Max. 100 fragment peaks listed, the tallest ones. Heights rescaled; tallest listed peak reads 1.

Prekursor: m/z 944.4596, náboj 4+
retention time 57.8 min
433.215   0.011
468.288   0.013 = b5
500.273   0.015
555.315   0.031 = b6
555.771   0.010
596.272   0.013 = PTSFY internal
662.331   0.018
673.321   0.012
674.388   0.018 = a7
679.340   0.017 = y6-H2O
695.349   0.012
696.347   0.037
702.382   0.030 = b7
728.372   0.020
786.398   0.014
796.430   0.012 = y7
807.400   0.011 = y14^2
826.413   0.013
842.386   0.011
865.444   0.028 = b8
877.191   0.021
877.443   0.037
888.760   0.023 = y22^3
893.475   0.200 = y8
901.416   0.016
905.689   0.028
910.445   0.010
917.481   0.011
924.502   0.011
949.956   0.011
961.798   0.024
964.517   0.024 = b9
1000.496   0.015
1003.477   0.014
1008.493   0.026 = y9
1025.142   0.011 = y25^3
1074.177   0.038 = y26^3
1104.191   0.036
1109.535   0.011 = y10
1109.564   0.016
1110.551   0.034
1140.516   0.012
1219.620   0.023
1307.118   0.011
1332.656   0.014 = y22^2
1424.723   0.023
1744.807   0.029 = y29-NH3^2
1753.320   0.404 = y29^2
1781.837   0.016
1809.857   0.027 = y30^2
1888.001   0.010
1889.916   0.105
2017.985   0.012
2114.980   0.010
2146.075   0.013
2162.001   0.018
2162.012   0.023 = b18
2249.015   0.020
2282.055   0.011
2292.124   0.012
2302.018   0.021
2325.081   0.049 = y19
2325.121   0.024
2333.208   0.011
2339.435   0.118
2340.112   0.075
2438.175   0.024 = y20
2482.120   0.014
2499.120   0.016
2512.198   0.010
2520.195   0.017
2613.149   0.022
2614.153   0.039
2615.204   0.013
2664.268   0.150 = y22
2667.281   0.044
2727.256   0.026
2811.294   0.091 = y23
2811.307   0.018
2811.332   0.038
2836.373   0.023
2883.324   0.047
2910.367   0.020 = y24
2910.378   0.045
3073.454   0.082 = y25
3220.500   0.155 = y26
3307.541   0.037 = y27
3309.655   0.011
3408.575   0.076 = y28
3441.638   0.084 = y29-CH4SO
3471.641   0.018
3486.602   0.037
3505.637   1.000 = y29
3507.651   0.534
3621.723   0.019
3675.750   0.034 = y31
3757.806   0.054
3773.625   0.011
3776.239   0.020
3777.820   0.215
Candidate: VGLPTSFYVM[Oxidation]PELYYTHFKNDFTDPVSNTTFK
Certainty: 99%
Not ruled out: none close
Formula: C177H252N38O52S | Monoisotopic mass: 3773.7964 Da | Share of listed intensity explained: 55% | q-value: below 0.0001 | Observed mass: 3773.809 Da | Residues whose order the peaks leave open: P11-E12, Y14-F18, K19-F22, V26-K32

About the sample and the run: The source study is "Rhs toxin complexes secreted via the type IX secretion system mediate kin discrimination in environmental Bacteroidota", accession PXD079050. Species of origin: Chryseobacterium nematophagum. Sample conditions: material: culture supernatant (secreted proteins); genotype: wild type; time: overnight culture; extract: TCA precipitation. The proteins underwent trypsin digestion. Instrument = timsTOF HT.